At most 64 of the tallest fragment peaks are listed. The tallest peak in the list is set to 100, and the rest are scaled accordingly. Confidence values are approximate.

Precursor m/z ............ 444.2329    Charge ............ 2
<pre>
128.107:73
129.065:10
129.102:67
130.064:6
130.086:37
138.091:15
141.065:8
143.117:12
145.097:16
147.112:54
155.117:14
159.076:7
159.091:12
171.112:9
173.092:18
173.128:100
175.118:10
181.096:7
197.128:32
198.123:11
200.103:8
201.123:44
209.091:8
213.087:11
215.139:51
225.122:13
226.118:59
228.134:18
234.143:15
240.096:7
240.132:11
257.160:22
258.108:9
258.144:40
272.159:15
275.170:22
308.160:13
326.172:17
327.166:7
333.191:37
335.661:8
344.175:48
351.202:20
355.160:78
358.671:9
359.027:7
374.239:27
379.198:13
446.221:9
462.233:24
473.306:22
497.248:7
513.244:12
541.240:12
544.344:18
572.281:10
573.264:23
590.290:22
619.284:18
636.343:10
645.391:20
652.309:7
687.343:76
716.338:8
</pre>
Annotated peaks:
147.11,y1
333.19,y2
462.23,y3
590.29,y4
687.34,y5
344.18,y5++
201.12,b2
129.10,y1-H2O
130.09,y1-NH3
572.28,y4-H2O
573.26,y4-NH3
335.66,y5-NH3++
173.13,a2
327.17,int. TPQ
355.16,int. PQE
541.24,int. PQEW
159.09,W immonium
Sequence: VTPQEWK
Estimated confidence: very strong, 99%
Monoisotopic mass: 886.4549 Da
Matched intensity: 45%
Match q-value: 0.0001
From protein: Cytochrome c oxidase subunit 7B, mitochondrial (Cox7b2, Q9D2H1)

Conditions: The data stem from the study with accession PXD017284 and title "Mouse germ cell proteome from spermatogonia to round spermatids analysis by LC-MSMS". Origin (species): Mus musculus. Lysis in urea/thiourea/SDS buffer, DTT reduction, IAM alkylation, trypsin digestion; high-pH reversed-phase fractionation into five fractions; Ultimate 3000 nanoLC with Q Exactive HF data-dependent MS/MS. Sample conditions: material: male germ cells; fraction: fraction 1. The digesting enzyme was trypsin. Tandem mass spectra were obtained on Q Exactive HF by means of HCD fragmentation.